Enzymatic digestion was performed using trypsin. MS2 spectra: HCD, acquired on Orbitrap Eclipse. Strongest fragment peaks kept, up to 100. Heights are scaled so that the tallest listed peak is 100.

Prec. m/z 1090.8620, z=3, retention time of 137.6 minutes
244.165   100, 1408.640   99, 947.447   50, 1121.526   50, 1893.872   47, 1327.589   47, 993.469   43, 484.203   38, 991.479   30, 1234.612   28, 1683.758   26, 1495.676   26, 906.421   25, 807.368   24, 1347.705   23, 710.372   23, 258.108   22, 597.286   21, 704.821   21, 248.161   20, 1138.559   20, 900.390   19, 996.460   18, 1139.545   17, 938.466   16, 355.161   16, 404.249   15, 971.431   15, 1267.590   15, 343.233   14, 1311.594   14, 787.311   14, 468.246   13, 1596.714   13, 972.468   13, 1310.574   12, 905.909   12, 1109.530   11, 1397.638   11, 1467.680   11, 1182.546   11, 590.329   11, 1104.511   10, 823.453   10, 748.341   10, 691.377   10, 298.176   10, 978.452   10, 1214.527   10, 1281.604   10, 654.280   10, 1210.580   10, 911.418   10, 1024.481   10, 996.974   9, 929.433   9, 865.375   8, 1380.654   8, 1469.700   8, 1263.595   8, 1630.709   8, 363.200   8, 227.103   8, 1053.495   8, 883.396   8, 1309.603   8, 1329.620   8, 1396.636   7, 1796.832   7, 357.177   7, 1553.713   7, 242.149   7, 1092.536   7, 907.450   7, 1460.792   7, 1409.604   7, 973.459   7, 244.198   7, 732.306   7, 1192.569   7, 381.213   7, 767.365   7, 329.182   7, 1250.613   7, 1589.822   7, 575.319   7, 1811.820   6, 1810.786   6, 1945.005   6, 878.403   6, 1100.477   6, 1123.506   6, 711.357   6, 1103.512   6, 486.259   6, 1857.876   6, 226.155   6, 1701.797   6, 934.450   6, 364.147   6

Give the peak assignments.
244.165	y2
1121.526	y10
1327.589	b13
993.469	y9
484.203	int PEQE
1234.612	y11
807.368	y7
1347.705	y12
710.372	int PEQEIL
258.108	b3
597.286	int PEQEI
900.390	b9
355.161	int PEQ
971.431	b10
343.233	y3
787.311	b8
468.246	int LPEQ
1310.574	b13-NH3
1104.511	y10-NH3
1214.527	b12
1309.603	b13-H2O
357.177	b4
1553.713	b15
1460.792	y13
329.182	a4
1589.822	y14
575.319	y5
1810.786	b17
1100.477	b11
1103.512	y10-H2O
226.155	y2-H2O

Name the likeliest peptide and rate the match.
#1 GEAVDEGEIAENLPEQEILIQSVCETMVPK | high, 99%

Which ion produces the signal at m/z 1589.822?
The peak at m/z 1589.822 is y14: the last 14 residues (EILIQSVCETMVPK), charge 1+.

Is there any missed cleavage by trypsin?
None were missed.